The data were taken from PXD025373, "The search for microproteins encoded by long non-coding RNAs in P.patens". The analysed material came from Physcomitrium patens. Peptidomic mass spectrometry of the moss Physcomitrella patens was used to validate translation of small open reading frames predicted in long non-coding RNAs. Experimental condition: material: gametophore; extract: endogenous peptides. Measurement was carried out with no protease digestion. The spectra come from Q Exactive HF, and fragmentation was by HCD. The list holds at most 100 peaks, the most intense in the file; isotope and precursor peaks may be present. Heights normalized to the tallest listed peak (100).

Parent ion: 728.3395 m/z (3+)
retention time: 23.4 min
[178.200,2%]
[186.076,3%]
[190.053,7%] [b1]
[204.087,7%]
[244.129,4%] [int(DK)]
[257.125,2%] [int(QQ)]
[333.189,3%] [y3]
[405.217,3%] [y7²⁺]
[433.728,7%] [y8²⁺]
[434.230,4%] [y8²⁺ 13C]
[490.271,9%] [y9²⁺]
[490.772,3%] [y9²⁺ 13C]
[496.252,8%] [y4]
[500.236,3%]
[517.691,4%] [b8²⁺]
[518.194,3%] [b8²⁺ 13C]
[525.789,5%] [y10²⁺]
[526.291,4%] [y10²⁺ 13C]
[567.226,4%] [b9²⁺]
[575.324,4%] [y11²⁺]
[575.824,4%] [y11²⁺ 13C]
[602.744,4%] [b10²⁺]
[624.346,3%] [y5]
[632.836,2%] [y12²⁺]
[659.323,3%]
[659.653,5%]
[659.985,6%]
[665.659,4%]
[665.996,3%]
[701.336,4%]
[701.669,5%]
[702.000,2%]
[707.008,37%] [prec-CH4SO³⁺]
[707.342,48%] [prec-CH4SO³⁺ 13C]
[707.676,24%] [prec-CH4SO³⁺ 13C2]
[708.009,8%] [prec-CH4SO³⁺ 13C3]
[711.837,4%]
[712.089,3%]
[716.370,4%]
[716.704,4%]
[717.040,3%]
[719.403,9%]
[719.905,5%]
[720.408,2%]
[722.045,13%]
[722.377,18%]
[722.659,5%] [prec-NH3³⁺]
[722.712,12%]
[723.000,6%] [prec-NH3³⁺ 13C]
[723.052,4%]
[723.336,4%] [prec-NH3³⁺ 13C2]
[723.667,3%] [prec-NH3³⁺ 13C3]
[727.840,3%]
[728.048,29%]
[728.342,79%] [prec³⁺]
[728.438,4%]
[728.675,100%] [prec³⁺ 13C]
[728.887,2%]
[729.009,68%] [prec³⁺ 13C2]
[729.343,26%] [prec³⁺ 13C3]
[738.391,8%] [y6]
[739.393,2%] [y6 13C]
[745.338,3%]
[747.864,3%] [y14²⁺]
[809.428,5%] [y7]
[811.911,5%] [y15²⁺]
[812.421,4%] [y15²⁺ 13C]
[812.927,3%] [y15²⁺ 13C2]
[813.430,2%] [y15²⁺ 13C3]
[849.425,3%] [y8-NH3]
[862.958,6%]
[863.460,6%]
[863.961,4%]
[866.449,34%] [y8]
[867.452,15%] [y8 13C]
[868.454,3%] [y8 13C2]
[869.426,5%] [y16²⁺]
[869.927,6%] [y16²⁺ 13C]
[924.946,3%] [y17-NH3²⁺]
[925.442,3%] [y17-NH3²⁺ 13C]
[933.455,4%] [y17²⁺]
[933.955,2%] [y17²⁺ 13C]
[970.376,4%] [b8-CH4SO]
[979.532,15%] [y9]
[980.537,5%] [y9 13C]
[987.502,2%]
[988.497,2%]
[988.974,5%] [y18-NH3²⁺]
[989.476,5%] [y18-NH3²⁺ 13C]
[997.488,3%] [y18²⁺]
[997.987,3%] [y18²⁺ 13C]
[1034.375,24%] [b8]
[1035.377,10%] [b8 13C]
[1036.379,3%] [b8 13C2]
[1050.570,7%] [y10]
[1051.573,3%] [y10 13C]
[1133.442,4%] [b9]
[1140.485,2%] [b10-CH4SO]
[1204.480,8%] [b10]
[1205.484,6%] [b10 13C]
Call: (ac)-M(ox)QQDKDDDVALGANKYGTR
Certainty: near certain, 99%
Calculated monoisotopic mass: 2181.9961 Da; Bond coverage: 15 of 18; Protein's organism: Physcomitrium patens; Measured neutral mass: 2181.997 Da